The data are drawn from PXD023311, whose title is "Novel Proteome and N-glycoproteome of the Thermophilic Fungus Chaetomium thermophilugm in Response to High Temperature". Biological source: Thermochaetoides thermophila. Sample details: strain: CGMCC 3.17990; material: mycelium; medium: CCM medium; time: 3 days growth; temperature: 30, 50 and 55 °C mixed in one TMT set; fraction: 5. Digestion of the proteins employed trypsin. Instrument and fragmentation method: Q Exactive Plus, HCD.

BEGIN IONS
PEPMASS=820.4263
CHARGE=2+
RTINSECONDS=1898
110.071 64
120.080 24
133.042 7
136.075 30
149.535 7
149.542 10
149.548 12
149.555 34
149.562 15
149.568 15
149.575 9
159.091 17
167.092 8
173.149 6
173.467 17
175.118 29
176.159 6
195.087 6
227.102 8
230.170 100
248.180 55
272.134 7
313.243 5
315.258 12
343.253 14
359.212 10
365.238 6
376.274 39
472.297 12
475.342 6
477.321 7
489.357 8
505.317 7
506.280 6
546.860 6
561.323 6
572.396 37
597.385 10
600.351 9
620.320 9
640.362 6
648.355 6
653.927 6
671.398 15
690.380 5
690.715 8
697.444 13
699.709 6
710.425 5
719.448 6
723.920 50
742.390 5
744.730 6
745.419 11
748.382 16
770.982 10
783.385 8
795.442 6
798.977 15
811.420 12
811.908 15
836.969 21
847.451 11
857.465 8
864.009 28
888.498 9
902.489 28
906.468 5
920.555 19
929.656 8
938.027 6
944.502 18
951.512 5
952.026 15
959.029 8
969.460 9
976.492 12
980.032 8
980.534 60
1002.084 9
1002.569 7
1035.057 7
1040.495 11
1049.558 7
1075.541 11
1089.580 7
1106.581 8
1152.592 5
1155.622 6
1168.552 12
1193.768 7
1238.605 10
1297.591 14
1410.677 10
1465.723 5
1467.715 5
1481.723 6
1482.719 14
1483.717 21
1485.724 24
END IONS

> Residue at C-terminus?
R = arginine.

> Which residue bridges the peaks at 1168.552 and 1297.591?
The match is glutamate (E): gap 129.039, residue mass 129.043.

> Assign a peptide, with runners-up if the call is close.
[TMT6plex]-LEQAWSMYLNR
How sure: 99%

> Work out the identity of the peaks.
m/z 136.08: imm(Y)
m/z 159.09: imm(W)
m/z 175.12: y(1)
m/z 230.17: whole tag
m/z 272.13: y(2)-NH3
m/z 315.26: a(1)
m/z 343.25: b(1)
m/z 472.30: b(2)
m/z 600.35: b(3)
m/z 671.40: b(4)
m/z 783.39: y(6)
m/z 811.42: precursor-H2O++
m/z 811.91: precursor-NH3++
m/z 857.47: b(5)
m/z 944.50: b(6)
m/z 969.46: y(7)
m/z 1040.50: y(8)
m/z 1075.54: b(7)
m/z 1168.55: y(9)
m/z 1238.61: b(8)
m/z 1297.59: y(10)
m/z 1465.72: b(10)

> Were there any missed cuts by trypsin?
No missed sites.

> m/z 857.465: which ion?
The signal at m/z 857.465 corresponds to b(5), namely the first 5 residues (LEQAW), charge 1+.